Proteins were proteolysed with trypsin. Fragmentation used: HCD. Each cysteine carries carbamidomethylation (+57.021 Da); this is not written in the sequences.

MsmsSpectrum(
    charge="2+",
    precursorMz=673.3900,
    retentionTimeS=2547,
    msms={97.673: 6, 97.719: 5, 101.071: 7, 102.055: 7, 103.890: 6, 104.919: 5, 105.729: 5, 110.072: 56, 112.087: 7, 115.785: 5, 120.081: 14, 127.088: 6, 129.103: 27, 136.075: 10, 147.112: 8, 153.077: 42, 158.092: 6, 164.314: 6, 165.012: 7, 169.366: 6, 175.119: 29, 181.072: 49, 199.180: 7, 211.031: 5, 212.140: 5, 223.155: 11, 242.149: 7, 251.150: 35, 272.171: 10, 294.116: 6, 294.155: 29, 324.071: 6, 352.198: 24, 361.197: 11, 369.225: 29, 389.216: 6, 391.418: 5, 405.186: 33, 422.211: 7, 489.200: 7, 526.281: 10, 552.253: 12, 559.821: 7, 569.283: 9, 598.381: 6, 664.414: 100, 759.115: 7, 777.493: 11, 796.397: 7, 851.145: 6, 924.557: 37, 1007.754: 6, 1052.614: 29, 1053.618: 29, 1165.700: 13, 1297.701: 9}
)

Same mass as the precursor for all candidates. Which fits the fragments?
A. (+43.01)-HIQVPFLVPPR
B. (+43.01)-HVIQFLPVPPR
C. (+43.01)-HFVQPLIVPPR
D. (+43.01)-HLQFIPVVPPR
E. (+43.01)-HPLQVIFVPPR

The answer is D.

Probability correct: 0.99
Peaks accounted for:
175.119	y1 +R
272.171	y2 +P
369.225	y3 +P
664.414	y6 +PVV
777.493	y7 +I
924.557	y8 +F
1052.614	y9 +Q
1165.700	y10 +L
181.072	b1 +(+43.01)-H
294.155	b2 +L
422.211	b3 +Q
569.283	b4 +F
158.092	y1-NH3
352.198	y3-NH3
405.186	b3-NH3
552.253	b4-NH3
153.077	a1
242.149	int. LQ
389.216	int. LQF
101.071	immonium Q
110.072	immonium H
112.087	immonium R-NH3
120.081	immonium F
1053.618	y9 isotope